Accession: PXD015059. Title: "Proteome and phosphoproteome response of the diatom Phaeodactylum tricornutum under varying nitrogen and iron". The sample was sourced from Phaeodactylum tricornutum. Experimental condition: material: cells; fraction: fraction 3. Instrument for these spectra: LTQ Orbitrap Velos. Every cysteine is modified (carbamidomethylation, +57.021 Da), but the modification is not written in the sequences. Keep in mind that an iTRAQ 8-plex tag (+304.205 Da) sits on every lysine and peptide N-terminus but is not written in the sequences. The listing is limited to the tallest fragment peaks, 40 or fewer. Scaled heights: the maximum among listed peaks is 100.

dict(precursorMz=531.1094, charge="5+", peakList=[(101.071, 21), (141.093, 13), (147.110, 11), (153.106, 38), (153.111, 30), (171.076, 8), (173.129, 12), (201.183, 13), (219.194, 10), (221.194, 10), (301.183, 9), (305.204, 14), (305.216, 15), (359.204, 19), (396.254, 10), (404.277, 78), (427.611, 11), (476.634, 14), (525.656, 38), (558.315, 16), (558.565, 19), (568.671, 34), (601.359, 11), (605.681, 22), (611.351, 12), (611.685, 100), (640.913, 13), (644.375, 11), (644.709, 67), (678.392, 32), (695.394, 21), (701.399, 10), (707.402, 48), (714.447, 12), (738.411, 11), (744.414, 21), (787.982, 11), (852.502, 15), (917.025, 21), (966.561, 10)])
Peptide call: VQSTVEEFFGKKPSR - high
Modifications: only the fixed ones
Elemental formula: C99[13C]21H195N30[15N]3O33
Calculated monoisotopic mass: 2650.5211 Da
Precursor neutral mass: 2650.511 Da
Order not fixed by the main ion series: G10-K11, P13-R15
Annotated peaks: 101.071 = Imm-Q, 305.216 = tag ion, 359.204 = y3, 396.254 = y4++, 404.277 = b1, 427.611 = y6+++, 476.634 = y7+++, 525.656 = y8+++, 568.671 = y9+++, 601.359 = b3-H2O, 611.685 = y10+++, 640.913 = y6++, 644.709 = y11+++, 678.392 = y12+++, 707.402 = y13+++, 714.447 = y7++, 787.982 = y8++, 852.502 = y9++, 917.025 = y10++, 966.561 = y11++